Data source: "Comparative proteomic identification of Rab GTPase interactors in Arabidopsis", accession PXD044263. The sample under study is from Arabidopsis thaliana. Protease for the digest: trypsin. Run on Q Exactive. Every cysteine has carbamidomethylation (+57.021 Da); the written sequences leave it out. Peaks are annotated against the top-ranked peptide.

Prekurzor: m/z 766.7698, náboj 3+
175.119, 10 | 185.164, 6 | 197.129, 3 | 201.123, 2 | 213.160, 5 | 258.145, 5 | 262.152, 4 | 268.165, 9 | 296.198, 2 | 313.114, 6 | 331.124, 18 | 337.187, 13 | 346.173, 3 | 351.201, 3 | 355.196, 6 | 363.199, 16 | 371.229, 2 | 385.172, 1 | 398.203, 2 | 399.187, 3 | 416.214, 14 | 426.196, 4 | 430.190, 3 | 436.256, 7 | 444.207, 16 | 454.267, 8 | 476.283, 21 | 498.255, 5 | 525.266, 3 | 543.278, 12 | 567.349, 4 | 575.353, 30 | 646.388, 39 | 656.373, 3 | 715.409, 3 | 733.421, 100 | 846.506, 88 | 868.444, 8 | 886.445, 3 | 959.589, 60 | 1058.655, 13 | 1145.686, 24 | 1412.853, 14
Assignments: {"175.12": "y1", "262.15": "y2", "363.20": "y3", "476.28": "y4", "575.35": "y5", "646.39": "y6", "733.42": "y7", "846.51": "y8", "959.59": "y9", "1058.66": "y10", "1145.69": "y11", "1412.85": "y14", "331.12": "b4", "444.21": "b5", "543.28": "b6", "886.45": "b9", "346.17": "y3-NH3", "715.41": "y7-H2O", "313.11": "b4-H2O", "426.20": "b5-H2O", "525.27": "b6-H2O", "868.44": "b9-H2O", "416.21": "a5", "185.16": "internal-IV-CO", "201.12": "internal-LS", "213.16": "internal-IV", "258.15": "internal-GLS", "268.17": "internal-PGL", "355.20": "internal-PGLS", "371.23": "internal-ISAV", "385.17": "internal-TEPG", "454.27": "internal-PGLSV", "567.35": "internal-PGLSVI"}
Best match: GASDIVLTEPGLSVIISAVLTSR [secure]
Molecular formula: C101H176N26O34
Bond coverage: 15 of 22
Precursor neutral mass: 2297.288 Da
Order not shown by the fragments: G1-D4, L7-E9, P10-L12